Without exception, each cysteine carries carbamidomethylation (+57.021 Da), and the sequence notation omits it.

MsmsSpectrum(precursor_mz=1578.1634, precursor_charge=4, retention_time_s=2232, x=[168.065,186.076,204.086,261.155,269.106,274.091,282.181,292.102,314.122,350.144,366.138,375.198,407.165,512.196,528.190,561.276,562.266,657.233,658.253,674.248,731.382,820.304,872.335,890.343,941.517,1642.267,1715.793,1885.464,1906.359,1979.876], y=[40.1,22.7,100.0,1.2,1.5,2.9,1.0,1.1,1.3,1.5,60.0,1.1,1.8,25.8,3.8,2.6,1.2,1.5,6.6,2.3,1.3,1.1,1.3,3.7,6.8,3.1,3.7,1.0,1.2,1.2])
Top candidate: no peptide assigned

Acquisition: Digest: trypsin. Note that fragmentation was by HCD.